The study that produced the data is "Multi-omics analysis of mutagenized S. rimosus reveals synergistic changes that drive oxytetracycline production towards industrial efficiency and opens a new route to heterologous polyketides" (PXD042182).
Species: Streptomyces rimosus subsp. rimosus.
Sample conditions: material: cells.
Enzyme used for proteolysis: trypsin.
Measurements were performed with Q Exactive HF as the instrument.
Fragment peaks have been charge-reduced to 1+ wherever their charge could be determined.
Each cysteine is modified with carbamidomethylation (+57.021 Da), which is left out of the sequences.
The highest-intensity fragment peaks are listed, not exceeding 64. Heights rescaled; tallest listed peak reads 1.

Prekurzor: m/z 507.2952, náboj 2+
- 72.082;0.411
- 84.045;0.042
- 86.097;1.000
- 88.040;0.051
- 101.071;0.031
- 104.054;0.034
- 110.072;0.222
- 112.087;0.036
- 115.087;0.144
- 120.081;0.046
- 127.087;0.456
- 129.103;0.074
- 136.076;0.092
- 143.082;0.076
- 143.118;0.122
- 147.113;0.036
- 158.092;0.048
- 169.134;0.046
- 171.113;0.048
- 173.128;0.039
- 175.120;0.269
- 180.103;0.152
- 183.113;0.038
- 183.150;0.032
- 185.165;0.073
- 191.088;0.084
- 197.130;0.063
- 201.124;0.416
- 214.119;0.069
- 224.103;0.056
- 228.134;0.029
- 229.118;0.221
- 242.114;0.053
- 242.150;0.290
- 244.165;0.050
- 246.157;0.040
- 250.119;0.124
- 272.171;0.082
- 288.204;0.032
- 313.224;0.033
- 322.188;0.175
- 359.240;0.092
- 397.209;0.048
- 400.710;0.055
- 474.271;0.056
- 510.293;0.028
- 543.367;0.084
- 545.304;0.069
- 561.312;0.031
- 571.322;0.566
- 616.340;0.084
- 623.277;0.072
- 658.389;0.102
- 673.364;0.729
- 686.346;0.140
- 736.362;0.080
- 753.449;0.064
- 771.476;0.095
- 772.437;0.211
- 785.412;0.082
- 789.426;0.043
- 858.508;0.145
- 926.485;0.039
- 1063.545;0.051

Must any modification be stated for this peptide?
Negative.

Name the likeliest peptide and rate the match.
{"AGLVGAADLAR": "high, 90%", "QLVQFGPPK": "very low, 5%"}

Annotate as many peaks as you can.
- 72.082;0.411 V immonium
- 84.045;0.042 ?
- 86.097;1.000 L/I immonium
- 88.040;0.051 D immonium
- 101.071;0.031 a2
- 104.054;0.034 ?
- 110.072;0.222 ?
- 112.087;0.036 R-NH3 immonium
- 115.087;0.144 ?
- 120.081;0.046 ?
- 127.087;0.456 ?
- 129.103;0.074 ?
- 136.076;0.092 ?
- 143.082;0.076 ?
- 143.118;0.122 ?
- 147.113;0.036 ?
- 158.092;0.048 y1-NH3
- 169.134;0.046 ?
- 171.113;0.048 ?
- 173.128;0.039 ?
- 175.120;0.269 y1
- 180.103;0.152 ?
- 183.113;0.038 ?
- 183.150;0.032 ?
- 185.165;0.073 ?
- 191.088;0.084 ?
- 197.130;0.063 ?
- 201.124;0.416 ?
- 214.119;0.069 ?
- 224.103;0.056 ?
- 228.134;0.029 internal-VGA
- 229.118;0.221 ?
- 242.114;0.053 ?
- 242.150;0.290 b3
- 244.165;0.050 ?
- 246.157;0.040 y2
- 250.119;0.124 ?
- 272.171;0.082 ?
- 288.204;0.032 ?
- 313.224;0.033 ?
- 322.188;0.175 ?
- 359.240;0.092 y3
- 397.209;0.048 ?
- 400.710;0.055 ?
- 474.271;0.056 y4
- 510.293;0.028 ?
- 543.367;0.084 ?
- 545.304;0.069 y5
- 561.312;0.031 ?
- 571.322;0.566 ?
- 616.340;0.084 y6
- 623.277;0.072 ?
- 658.389;0.102 ?
- 673.364;0.729 y7
- 686.346;0.140 ?
- 736.362;0.080 ?
- 753.449;0.064 ?
- 771.476;0.095 ?
- 772.437;0.211 y8
- 785.412;0.082 ?
- 789.426;0.043 ?
- 858.508;0.145 ?
- 926.485;0.039 ?
- 1063.545;0.051 ?

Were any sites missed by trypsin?
The peptide contains none.